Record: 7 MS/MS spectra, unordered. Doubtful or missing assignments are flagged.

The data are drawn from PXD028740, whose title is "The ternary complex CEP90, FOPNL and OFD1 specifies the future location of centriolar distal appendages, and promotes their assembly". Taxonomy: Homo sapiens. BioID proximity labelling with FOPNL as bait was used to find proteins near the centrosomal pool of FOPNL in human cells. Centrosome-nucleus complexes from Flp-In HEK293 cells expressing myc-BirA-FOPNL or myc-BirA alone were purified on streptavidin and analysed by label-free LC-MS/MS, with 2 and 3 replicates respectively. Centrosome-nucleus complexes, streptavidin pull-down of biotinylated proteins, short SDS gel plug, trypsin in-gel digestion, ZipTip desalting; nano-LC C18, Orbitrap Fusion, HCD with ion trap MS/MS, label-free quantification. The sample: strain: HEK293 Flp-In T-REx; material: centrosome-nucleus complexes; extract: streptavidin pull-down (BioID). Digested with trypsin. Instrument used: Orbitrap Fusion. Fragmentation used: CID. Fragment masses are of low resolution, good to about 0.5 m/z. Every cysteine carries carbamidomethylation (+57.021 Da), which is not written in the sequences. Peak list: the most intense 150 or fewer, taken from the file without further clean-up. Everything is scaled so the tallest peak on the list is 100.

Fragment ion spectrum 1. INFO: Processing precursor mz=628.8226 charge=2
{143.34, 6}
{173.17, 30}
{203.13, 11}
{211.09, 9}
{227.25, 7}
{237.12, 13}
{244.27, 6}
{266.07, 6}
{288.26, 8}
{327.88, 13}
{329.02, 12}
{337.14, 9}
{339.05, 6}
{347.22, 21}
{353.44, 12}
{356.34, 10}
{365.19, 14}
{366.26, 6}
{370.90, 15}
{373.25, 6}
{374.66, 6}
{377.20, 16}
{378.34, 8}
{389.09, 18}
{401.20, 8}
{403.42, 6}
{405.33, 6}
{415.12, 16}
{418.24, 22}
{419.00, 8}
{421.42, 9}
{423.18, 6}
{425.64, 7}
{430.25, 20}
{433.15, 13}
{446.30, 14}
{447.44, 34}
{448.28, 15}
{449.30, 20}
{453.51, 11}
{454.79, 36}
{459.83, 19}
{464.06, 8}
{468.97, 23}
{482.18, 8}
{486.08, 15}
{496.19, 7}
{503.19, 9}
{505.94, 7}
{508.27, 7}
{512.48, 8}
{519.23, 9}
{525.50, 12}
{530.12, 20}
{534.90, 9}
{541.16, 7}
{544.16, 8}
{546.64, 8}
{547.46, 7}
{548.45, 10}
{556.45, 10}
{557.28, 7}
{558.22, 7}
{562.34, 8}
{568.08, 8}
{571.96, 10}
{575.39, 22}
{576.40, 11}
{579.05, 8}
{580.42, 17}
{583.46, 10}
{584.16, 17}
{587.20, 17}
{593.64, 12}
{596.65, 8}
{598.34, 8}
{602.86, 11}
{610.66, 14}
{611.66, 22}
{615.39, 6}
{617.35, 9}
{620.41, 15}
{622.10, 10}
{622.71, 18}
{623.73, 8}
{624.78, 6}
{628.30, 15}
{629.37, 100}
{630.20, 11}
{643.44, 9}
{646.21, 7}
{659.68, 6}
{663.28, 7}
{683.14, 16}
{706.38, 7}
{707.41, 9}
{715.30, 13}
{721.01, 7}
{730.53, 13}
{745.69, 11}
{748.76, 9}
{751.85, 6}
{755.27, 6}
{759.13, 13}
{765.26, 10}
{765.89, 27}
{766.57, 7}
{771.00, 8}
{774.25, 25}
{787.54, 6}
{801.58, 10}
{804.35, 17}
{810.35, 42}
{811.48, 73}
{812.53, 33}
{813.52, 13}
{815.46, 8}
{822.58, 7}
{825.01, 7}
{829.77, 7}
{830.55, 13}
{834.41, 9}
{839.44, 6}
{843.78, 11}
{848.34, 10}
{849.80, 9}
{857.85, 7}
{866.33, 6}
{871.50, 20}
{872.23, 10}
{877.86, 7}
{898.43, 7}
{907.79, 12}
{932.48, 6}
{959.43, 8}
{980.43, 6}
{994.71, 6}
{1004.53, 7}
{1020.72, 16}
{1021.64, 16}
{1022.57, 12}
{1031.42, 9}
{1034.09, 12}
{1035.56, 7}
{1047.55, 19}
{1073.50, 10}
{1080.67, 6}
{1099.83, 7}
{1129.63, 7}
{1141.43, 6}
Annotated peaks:
237.12	y(2)
347.22	b(3)
418.24	a(4)
446.30	b(4)
447.44	y(4)
643.44	y(6)
810.35	b(8)
811.48	y(8)
812.53	y(8) 13C
Ranked matches: {"MSQVPAPVPLMS": "99%"}
Precursor error: +0.1 ppm | Matched intensity: 14% | Bond coverage: 5 of 11 | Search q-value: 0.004 | Termini: one end was not made by the enzyme

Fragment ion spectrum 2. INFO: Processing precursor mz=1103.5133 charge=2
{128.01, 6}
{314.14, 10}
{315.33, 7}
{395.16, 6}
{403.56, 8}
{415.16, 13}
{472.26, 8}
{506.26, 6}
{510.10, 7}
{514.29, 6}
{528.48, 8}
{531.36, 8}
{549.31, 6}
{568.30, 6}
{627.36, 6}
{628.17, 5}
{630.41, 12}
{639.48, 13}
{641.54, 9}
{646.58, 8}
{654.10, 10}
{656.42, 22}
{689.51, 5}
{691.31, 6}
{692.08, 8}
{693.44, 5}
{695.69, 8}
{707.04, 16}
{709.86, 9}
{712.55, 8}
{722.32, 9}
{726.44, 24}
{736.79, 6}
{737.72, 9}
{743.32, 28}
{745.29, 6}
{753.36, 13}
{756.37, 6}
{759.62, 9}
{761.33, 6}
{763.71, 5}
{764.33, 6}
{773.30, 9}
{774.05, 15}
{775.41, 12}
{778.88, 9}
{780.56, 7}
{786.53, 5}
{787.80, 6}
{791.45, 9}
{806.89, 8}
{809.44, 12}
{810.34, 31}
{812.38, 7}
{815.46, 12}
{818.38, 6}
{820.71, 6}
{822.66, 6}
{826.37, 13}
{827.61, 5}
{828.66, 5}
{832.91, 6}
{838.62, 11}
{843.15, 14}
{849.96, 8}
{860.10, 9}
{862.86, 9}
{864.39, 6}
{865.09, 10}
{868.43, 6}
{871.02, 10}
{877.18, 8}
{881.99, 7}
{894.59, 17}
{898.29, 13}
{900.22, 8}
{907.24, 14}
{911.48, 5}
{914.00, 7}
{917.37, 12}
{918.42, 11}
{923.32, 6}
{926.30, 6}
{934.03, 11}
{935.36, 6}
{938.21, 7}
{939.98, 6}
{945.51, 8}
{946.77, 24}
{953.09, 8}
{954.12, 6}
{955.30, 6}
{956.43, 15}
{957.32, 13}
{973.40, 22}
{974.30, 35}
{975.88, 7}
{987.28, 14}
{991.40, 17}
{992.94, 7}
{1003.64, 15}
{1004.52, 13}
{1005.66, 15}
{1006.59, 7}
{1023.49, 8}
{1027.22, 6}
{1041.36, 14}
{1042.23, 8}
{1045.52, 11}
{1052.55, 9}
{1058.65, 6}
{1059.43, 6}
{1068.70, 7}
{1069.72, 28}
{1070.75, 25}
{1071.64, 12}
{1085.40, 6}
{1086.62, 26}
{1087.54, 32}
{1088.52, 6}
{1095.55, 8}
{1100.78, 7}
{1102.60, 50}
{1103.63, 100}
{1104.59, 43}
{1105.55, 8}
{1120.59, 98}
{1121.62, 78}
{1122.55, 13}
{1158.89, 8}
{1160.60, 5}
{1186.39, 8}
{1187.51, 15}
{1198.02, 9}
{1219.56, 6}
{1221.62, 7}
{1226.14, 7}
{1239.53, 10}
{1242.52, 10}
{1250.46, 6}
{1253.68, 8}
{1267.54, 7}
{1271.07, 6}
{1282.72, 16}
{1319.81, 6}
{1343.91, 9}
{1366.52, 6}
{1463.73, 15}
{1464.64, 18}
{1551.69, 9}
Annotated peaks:
314.14	b(3)
528.48	b(5)
656.42	b(6)
726.44	b(7)-NH3
743.32	b(7)
894.59	y(7)
1003.64	y(17)^2
1023.49	y(8)
1058.65	a(10)
1068.70	b(10)-H2O
1086.62	b(10)
1120.59	y(9)
1121.62	y(9) 13C
1219.56	y(10)
1463.73	y(12)
Ranked matches: {"EAIVDQSPFVPEETMEEQK": "99%"}
Precursor error: -1.2 ppm | Matched intensity: 20% | Bond coverage: 9 of 18 | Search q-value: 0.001 | Termini: one end was not made by the enzyme

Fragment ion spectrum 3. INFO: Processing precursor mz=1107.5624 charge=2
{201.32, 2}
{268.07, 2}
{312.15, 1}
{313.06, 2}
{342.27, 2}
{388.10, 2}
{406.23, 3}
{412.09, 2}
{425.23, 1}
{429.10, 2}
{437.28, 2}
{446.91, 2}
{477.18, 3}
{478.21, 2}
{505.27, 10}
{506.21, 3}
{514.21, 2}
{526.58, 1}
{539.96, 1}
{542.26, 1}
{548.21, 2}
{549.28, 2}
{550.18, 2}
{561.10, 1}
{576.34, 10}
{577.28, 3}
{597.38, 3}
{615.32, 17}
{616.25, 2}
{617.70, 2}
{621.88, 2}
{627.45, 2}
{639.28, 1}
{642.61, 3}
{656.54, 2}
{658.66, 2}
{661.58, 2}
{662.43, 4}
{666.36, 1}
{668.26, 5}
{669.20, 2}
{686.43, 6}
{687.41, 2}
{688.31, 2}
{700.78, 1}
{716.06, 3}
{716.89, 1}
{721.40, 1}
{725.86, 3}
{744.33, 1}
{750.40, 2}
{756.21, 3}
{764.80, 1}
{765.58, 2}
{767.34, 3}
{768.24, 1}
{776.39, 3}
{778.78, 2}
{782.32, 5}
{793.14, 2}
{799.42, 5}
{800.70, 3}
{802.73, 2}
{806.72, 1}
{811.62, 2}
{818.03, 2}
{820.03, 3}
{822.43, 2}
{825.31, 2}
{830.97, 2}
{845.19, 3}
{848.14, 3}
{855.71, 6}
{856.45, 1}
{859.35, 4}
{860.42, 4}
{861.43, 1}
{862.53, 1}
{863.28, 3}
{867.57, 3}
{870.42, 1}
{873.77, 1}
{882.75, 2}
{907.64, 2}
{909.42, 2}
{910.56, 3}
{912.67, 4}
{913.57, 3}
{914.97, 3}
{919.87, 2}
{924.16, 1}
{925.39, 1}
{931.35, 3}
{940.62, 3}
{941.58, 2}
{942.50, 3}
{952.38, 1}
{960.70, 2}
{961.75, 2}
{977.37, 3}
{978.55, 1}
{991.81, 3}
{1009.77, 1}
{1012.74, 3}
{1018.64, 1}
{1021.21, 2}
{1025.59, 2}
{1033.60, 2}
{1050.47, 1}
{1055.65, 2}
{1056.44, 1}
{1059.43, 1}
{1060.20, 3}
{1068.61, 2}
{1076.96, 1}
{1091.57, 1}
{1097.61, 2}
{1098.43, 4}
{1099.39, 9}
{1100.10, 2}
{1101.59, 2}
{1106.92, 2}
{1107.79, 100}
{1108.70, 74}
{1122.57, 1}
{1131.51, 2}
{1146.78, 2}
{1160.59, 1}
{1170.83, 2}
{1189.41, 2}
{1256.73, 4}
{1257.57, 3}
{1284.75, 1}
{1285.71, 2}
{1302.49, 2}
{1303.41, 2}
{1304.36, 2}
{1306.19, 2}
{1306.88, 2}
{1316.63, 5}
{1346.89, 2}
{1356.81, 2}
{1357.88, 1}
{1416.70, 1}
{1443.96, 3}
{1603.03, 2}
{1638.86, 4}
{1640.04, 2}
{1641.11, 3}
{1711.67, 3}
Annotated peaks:
388.10	b(3)-H2O
406.23	b(3)
477.18	a(4)
505.27	b(4)
506.21	b(4) 13C
548.21	a(5)
576.34	b(5)
577.28	b(5) 13C
597.38	y(5)-H2O
615.32	y(5)
616.25	y(5) 13C
686.43	y(6)
687.41	y(6) 13C
744.33	a(7)
799.42	y(7)
855.71	y(17)^2
859.35	b(8)
912.67	y(8)
913.57	y(8) 13C
940.62	b(9)-H2O
941.58	b(9)-H2O 13C
1160.59	b(11)
1256.73	y(12)
1257.57	y(12) 13C
1284.75	b(13)-H2O
1302.49	b(13)
1638.86	y(16)
1640.04	y(16) 13C
Ranked matches: {"M(ox)EEVAPVSVSDAALLAPEEIK": "99%"}
Precursor error: -1.6 ppm | Matched intensity: 20% | Bond coverage: 10 of 20 | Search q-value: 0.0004 | Termini: one end was not made by the enzyme

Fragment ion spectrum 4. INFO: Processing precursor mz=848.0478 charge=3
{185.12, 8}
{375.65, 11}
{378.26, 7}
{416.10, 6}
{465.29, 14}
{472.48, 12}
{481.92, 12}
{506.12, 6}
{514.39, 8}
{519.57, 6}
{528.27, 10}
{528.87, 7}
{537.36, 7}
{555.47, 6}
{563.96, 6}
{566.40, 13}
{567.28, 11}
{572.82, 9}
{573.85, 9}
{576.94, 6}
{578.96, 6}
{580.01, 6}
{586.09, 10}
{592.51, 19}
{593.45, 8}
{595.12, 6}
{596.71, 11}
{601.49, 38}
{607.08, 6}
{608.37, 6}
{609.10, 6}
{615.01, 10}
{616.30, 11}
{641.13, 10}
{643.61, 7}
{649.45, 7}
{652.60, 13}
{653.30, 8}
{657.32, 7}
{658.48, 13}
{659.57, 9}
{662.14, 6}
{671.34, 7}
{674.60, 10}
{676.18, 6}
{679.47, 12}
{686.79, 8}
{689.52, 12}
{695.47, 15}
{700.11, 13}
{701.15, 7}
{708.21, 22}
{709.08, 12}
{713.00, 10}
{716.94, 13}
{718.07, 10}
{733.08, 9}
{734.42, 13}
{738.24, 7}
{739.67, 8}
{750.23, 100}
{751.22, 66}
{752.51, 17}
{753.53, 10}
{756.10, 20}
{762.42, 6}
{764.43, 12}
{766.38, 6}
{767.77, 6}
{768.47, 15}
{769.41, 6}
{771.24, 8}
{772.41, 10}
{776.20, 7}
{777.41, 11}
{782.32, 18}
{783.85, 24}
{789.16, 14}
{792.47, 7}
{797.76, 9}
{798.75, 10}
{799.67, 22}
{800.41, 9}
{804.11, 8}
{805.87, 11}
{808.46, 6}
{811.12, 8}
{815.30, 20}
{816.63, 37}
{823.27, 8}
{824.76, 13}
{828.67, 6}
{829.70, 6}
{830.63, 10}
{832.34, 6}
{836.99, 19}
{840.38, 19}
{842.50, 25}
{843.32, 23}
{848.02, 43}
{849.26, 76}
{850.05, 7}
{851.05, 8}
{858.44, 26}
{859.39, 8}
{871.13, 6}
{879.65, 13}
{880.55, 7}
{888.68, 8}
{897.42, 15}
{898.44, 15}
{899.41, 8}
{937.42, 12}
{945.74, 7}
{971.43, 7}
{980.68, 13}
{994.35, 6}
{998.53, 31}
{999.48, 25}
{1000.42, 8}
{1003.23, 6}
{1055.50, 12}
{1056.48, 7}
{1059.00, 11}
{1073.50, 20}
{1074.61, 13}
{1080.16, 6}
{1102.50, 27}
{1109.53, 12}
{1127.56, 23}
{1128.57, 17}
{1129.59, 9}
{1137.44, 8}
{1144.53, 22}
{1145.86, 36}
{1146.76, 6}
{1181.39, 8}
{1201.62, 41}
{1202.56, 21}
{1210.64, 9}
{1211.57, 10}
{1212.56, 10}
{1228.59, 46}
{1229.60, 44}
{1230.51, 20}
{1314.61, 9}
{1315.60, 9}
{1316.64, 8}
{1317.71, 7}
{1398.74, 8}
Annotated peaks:
378.26	y(4)
465.29	y(5)
537.36	b(9)^2
566.40	y(6)
572.82	b(10)^2
601.49	b(11)^2
608.37	b(5)
615.01	y(11)^2
671.34	y(12)^2
768.47	y(7)
769.41	y(7) 13C
799.67	y(15)^2
840.38	b(7)-H2O
858.44	b(7)
859.39	b(7) 13C
897.42	y(8)
998.53	y(9)
999.48	y(9) 13C
1055.50	b(9)-H2O
1073.50	b(9)
1074.61	b(9) 13C
1109.53	y(10)-H2O
1127.56	y(10)
1128.57	y(10) 13C
1144.53	b(10)
1201.62	b(11)
1202.56	b(11) 13C
1211.57	y(11)-NH3
1228.59	y(11)
1229.60	y(11) 13C
1314.61	b(12)
1315.60	b(12) 13C
1398.74	y(13)
Ranked matches: {"VEHNQSYSQAGITETEW(ox)TSGSSK": "75%"}

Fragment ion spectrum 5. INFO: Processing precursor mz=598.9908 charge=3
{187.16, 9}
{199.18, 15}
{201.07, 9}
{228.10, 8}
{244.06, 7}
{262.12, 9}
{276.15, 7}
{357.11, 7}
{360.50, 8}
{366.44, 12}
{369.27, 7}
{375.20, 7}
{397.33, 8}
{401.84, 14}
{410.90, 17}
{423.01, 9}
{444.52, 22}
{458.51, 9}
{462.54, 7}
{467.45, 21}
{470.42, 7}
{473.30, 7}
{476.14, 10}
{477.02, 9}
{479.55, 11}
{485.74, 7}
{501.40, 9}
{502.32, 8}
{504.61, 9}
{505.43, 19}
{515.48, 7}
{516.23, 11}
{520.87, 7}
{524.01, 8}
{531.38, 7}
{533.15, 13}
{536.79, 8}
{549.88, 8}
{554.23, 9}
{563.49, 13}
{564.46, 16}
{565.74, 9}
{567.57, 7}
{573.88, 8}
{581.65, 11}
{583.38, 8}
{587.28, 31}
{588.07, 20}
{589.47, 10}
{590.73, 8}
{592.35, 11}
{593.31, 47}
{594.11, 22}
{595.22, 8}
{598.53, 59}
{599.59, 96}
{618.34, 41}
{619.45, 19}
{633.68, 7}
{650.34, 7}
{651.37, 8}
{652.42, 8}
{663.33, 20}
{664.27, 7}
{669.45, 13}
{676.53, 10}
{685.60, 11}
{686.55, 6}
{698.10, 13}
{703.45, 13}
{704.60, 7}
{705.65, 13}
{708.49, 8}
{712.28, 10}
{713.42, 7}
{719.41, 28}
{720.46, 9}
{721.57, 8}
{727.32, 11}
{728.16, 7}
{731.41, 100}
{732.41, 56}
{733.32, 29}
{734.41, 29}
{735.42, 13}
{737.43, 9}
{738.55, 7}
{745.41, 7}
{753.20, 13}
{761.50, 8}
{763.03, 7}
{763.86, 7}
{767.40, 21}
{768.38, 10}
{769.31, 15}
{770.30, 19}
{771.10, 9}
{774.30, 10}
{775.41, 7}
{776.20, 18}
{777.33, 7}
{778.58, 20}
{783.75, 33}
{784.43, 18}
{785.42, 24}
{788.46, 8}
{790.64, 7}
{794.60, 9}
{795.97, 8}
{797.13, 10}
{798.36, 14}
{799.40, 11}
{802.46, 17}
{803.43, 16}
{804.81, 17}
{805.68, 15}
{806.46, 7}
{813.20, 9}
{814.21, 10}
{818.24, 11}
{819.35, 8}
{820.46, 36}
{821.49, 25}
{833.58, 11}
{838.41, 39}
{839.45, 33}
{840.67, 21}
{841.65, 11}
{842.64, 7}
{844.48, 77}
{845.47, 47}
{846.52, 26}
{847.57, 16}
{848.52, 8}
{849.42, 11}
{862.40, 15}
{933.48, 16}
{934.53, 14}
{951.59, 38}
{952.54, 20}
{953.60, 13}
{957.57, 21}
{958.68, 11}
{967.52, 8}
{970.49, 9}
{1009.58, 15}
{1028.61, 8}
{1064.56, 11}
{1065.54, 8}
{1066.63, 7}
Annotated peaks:
262.12	y(2)
369.27	b(7)^2
375.20	y(3)
479.55	y(8)^2
589.47	b(11)^2
618.34	y(5)
619.45	y(5) 13C
650.34	b(6)
731.41	y(6)
732.41	y(6) 13C
737.43	b(7)
767.40	b(14)^2
838.41	b(8)
844.48	y(7)
845.47	y(7) 13C
951.59	b(9)
952.54	b(9) 13C
957.57	y(8)
958.68	y(8) 13C
1064.56	b(10)
1065.54	b(10) 13C
Ranked matches: {"VHELNGSTLIINEIDK": "99%"}
Precursor error: -1.0 ppm | Matched intensity: 25% | Bond coverage: 8 of 15 | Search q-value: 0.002 | Termini: one end was not made by the enzyme

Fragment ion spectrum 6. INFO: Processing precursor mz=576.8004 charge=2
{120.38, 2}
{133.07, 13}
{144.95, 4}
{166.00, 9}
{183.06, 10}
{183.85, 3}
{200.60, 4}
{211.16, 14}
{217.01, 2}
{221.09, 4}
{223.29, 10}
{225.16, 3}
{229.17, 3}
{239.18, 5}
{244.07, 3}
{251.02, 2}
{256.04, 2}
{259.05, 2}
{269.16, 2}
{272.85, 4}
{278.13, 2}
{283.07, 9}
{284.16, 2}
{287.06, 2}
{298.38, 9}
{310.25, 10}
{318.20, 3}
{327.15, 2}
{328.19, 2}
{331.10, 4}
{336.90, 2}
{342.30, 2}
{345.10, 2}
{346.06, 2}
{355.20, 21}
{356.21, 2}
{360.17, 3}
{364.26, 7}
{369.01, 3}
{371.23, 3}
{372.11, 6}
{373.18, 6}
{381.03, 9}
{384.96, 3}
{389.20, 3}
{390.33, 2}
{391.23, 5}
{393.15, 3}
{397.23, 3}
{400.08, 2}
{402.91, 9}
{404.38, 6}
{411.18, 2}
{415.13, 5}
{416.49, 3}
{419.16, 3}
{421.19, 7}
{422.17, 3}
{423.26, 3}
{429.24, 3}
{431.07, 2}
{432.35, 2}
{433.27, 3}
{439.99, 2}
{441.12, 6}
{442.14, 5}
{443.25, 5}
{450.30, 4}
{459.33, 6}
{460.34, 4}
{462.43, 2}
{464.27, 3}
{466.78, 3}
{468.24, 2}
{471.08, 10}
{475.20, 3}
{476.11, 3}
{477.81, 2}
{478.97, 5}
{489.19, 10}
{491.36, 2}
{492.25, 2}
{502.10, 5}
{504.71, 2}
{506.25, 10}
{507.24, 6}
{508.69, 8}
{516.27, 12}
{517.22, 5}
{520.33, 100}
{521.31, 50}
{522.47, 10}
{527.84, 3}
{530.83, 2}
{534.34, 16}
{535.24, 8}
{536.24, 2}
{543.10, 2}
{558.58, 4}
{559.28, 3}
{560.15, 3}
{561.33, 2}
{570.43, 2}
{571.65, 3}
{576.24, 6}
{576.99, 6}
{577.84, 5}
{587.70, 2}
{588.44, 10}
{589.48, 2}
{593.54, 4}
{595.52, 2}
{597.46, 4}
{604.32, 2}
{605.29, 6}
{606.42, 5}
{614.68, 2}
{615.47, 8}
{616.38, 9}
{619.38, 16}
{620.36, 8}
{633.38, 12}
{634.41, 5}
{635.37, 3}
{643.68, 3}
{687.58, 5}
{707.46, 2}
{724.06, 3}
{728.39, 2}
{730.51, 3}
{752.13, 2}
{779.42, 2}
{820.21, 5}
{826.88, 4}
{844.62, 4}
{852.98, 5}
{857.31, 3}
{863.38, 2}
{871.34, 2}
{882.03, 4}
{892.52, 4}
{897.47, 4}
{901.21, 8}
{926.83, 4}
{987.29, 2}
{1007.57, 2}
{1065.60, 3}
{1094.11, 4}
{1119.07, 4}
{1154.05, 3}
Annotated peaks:
166.00	y(1)
223.29	y(2)
256.04	b(3)-H2O
310.25	y(3)
421.19	b(4)
423.26	y(4)
516.27	b(5)-H2O
517.22	b(5)-H2O 13C
520.33	y(5)
534.34	b(5)
619.38	y(6)
620.36	y(6) 13C
633.38	b(6)
634.41	b(6) 13C
730.51	b(7)
Ranked matches: {"GSEFLVPISGF": "99%"}
Precursor error: -0.0 ppm | Matched intensity: 26% | Bond coverage: 7 of 10 | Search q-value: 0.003 | Termini: one end was not made by the enzyme

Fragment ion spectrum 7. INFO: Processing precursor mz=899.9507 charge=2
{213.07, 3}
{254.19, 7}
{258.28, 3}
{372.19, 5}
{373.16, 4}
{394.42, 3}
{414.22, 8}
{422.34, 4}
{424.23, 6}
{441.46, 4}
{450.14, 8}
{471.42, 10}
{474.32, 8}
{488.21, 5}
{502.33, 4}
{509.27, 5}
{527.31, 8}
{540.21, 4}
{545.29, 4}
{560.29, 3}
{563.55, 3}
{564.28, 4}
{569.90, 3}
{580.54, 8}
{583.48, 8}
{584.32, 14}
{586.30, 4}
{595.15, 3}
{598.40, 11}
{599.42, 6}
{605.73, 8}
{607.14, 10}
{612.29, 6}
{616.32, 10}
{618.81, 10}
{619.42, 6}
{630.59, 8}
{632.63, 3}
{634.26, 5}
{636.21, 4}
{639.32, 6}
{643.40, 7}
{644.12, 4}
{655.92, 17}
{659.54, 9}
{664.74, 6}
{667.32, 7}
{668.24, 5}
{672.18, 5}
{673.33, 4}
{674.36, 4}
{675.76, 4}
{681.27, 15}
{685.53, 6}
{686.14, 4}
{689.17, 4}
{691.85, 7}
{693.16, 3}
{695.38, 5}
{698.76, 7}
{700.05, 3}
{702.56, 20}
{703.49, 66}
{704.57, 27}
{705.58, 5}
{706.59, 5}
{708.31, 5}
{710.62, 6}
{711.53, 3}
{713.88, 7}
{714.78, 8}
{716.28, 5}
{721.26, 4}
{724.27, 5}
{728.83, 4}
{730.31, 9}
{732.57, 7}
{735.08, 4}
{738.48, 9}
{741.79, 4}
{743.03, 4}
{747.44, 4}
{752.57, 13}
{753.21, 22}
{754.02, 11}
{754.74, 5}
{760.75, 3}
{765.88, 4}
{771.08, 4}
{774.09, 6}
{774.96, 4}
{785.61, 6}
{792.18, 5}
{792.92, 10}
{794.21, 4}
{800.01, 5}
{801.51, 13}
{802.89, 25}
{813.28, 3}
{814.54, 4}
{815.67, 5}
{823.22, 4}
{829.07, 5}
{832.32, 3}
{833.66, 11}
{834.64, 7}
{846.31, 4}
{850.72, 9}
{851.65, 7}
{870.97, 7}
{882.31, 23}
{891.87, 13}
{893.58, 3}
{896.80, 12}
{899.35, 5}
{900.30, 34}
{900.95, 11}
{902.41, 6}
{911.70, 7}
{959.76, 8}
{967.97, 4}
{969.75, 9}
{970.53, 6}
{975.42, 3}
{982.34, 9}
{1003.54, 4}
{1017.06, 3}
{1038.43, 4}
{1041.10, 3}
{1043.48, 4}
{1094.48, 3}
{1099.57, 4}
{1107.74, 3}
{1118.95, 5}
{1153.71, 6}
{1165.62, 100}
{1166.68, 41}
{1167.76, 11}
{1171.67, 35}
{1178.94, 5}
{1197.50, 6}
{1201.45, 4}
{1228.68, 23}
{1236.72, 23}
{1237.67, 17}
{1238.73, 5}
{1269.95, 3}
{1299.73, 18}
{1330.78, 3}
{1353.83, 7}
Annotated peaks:
450.14	b(5)
527.31	y(5)
545.29	b(6)-H2O
584.32	y(6)
616.32	b(7)-H2O
618.81	y(14)^2
634.26	b(7)
681.27	y(7)
703.49	a(8)
738.48	y(8)
882.31	y(10)
1043.48	b(12)-H2O
1165.62	y(13)
1166.68	y(13) 13C
1236.72	y(14)
1237.67	y(14) 13C
Ranked matches: {"SSTSSLAPVSGSGPGPSPAR": "90%"}
Precursor error: +0.6 ppm | Matched intensity: 28% | Bond coverage: 8 of 19 | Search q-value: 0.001 | Termini: one end was not made by the enzyme